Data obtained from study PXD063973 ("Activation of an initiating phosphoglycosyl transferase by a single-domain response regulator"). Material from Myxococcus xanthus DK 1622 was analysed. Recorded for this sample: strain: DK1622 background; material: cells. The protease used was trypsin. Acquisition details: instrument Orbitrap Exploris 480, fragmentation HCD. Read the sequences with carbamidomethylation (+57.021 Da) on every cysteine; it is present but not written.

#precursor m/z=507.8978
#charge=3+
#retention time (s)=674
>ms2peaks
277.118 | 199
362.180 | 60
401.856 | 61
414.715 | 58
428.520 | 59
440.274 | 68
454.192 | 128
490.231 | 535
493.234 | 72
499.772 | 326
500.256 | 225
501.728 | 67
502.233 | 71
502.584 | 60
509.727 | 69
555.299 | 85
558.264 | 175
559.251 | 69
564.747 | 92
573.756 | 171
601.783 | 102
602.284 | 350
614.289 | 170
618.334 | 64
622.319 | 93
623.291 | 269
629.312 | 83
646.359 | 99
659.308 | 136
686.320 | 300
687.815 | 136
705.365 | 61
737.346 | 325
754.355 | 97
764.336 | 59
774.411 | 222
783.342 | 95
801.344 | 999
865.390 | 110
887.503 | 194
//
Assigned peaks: 623.291 y13++ | 277.118 b2 | 573.756 y12++ | 614.289 y13-H2O++ | 687.815 y14++ | 865.390 y9 | 564.747 y12-H2O++ | 502.233 b5-H2O | 501.728 y10++ | 764.336 y8
First choice: FEVSGHTDSTGDAAK (confidence 0.90)
Chemical formula: C63H96N18O26; Calculated monoisotopic mass: 1520.6743 Da; Error: -1.8 ppm; Explained intensity: 20%; Bond coverage: 6 of 14; Protein: OmpA family protein (MXAN_5164, Q1D206); Taxon: Myxococcus xanthus; Measured neutral mass: 1520.672 Da; Order not fixed by the main ion series: S4-G5, D8-K15